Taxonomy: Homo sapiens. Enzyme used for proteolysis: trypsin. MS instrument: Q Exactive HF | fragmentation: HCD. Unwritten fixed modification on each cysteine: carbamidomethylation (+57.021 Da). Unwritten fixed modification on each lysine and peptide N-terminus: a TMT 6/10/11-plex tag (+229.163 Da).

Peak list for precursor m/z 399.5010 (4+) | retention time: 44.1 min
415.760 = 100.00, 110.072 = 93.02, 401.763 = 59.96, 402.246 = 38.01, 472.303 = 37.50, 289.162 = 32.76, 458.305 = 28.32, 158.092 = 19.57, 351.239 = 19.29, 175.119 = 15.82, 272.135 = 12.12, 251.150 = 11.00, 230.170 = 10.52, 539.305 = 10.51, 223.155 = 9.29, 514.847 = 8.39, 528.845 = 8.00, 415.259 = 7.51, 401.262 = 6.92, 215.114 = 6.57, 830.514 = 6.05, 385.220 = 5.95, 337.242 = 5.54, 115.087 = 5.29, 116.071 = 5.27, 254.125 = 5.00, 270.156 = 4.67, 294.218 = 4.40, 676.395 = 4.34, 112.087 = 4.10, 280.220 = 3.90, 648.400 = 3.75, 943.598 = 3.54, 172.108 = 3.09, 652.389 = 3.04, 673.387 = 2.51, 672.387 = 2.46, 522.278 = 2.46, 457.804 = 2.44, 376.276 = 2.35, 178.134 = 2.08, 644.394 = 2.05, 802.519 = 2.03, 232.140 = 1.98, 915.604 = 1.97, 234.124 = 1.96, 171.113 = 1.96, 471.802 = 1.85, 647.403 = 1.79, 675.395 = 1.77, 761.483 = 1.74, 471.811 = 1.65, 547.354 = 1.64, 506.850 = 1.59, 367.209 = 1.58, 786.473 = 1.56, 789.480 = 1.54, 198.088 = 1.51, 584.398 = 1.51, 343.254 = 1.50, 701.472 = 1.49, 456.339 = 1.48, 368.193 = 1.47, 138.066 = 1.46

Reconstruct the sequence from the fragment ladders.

The precursor ion (m/z 399.5010, charge 4+) has a neutral mass of 1593.975 Da.

y series (read from the C-terminus; start 19.018, water plus a proton):
y1 175.119: +156.101 = R
y2 232.140: +57.021 = G
y3 289.162: +57.022 = G
y4 402.246: +113.084 = L/I
y5 539.305: +137.059 = H
y6 652.389: +113.084 = L/I
How far from the last y ion to MH+? 942.59 = residues left unassigned

b-ion series, N-terminus onward, starting at 1.007 (a proton):
b2 701.472: +700.465 = possibly K(+229.16) + N, after taking off the terminal +229.16
b3 830.514: +129.042 = E
b4 943.598: +113.084 = L/I

These steps get as far as [700.465]ELLHLGGR, leaving the gaps open. Each L may be isoleucine.

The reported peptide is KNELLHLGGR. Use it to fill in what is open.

700.465: [TMT6plex]-K[TMT6plex]N, 700.464 by calculation
Its calculated mass is 1593.972 Da, and the precursor gives 1593.975.

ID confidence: 0.99
Ions assigned: 110.07 -> imm(H); 112.09 -> imm(R-17); 158.09 -> y1-17; 171.11 -> internal LG; 175.12 -> y1; 215.11 -> y2-17; 223.16 -> internal LH-28; 230.17 -> cleaved tag; 232.14 -> y2; 251.15 -> internal LH; 270.16 -> y5^2+; 272.14 -> y3-17; 289.16 -> y3; 294.22 -> b1^2+; 351.24 -> b2^2+; 385.22 -> y4-17; 402.25 -> y4; 415.76 -> b3^2+; 472.30 -> b4^2+; 522.28 -> y5-17; 528.85 -> b5^2+; 539.31 -> y5; 652.39 -> y6; 701.47 -> b2; 802.52 -> a3; 830.51 -> b3; 915.60 -> a4; 943.60 -> b4